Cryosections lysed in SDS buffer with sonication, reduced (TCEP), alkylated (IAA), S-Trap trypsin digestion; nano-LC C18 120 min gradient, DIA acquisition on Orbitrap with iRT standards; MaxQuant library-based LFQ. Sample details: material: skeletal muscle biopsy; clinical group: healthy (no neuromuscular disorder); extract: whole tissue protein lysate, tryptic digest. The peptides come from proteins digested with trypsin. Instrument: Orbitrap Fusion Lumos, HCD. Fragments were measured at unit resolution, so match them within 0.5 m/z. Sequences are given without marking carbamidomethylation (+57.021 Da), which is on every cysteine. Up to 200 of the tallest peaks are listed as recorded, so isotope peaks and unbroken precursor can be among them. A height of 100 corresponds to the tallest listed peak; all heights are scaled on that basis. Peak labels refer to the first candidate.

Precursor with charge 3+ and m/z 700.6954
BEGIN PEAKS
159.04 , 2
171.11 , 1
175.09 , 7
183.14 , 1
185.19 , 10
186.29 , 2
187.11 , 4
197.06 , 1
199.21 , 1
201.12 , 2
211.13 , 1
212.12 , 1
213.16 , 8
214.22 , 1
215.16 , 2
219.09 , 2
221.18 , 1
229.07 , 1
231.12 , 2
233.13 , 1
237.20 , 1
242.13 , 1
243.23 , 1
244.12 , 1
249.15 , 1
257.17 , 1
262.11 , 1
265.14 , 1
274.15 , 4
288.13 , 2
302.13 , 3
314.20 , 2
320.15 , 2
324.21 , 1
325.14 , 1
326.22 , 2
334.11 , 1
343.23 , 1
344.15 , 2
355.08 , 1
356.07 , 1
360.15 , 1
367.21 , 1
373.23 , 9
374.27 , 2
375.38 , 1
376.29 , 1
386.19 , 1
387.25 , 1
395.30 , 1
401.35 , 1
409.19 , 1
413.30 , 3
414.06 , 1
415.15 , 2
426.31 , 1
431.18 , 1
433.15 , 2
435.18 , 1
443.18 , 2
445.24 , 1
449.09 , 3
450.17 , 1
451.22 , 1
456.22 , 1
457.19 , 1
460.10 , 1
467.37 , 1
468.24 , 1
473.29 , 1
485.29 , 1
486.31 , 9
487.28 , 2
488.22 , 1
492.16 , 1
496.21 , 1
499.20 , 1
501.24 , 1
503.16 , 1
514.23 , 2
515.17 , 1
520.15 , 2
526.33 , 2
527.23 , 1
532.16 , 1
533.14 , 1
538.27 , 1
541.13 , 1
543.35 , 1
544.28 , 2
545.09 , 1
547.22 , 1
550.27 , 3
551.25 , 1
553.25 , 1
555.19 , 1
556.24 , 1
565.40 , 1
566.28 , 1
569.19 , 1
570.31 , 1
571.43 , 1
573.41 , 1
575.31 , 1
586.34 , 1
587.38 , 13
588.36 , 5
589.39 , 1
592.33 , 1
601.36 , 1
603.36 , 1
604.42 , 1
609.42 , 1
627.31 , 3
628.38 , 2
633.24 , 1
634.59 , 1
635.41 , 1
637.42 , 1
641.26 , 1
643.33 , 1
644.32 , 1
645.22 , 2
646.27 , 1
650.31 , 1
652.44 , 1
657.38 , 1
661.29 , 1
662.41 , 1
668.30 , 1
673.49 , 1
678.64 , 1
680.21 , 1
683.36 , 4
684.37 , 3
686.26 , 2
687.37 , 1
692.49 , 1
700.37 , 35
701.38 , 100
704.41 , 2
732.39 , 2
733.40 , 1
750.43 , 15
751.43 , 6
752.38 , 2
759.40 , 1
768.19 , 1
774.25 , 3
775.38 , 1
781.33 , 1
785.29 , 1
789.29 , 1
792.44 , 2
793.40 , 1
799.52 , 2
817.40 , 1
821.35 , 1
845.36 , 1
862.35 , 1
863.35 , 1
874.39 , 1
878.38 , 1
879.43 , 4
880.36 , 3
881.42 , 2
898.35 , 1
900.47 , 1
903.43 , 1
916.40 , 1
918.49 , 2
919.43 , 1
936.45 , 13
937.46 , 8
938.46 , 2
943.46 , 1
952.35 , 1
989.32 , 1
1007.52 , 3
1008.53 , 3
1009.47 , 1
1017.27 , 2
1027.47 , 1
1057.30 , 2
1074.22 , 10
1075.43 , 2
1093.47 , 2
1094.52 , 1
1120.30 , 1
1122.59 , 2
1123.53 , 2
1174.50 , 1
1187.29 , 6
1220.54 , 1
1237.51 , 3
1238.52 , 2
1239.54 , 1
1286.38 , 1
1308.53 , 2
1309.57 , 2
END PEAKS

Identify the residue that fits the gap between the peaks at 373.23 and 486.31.
Peak-to-peak difference 113.08; matches leucine or isoleucine (L/I), residue mass 113.08.

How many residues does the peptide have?
Residue count: 19.

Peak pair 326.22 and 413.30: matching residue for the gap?
The residue mass of serine (S) is 87.03, which matches the gap of 87.08.

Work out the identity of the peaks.
175.09 [y1 +R]; 274.15 [y2 +V]; 373.23 [y3 +V]; 486.31 [y4 +I]; 587.38 [y5 +T]; 750.43 [y6 +Y]; 879.43 [y7 +E]; 936.45 [y8 +G]; 1007.52 [y9 +A]; 1122.59 [y10 +D]; 1237.51 [y11 +D]; 1308.53 [y12 +A]; 213.16 [b2 +LV]; 326.22 [b3 +I]; 413.30 [b4 +S]; 544.28 [b5 +M]; 792.44 [b7 +TF]; 863.35 [b8 +A]; 1093.47 [b10 +DD]; 257.17 [y2-NH3]; 570.31 [y5-NH3]; 732.39 [y6-H2O]; 918.49 [y8-H2O]; 526.33 [b5-H2O]; 627.31 [b6-H2O]; 185.19 [a2]; 374.27 [y3 13C]; 487.28 [y4 13C]; 588.36 [y5 13C]; 751.43 [y6 13C]; 793.40 [b7 13C]; 937.46 [y8 13C]; 1094.52 [b10 13C]; 1123.53 [y10 13C]; 1238.52 [y11 13C]

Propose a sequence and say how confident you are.
LVISMTFADDAGEYTIVVR
Confidence: firm, 99%
Other contenders: none

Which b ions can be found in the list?
b2, b3, b4, b5, b7, b8 and b10.

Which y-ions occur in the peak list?
y1, y2, y3, y4, y5, y6, y7, y8, y9, y10, y11 and y12.

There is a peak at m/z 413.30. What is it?
The ion b4 accounts for m/z 413.30: the first 4 residues (LVIS), charge 1+.